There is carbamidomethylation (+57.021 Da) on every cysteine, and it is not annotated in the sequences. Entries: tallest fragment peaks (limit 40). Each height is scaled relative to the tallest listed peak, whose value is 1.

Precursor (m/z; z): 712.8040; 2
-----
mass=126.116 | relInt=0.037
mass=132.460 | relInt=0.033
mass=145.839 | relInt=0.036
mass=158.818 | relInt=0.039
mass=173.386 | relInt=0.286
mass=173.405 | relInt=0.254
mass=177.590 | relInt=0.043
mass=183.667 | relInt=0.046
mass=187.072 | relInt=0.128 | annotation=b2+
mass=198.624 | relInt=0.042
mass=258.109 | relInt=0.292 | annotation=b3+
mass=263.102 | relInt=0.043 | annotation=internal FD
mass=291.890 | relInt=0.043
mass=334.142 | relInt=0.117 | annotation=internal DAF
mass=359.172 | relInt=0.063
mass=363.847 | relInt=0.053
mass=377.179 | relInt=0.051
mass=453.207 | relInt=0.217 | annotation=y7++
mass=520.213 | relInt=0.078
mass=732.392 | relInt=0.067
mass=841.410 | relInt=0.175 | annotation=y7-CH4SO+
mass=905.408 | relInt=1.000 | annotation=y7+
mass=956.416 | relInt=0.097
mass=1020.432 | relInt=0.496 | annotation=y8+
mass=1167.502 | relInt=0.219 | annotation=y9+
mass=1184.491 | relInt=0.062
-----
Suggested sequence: ADAFDPDEM(+15.99)IER
Confidence in the match: 0.90
Theoretical neutral mass: 1423.5926 Da
Matched intensity: 67%
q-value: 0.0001
Taxon: Ferrimicrobium acidiphilum
Residues whose order the peaks leave open: A1-D2, P6-R12

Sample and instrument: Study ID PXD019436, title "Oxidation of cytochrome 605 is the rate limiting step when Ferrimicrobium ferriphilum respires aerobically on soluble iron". Species of origin: Ferrimicrobium acidiphilum DSM 19497. Recorded for this sample: run type: fraction series; strain: DSM 19497; material: cells; fraction: basic reverse phase fraction 02. Peptides were generated by digestion with trypsin. The instrument was Orbitrap Fusion, and the fragmentation method was HCD.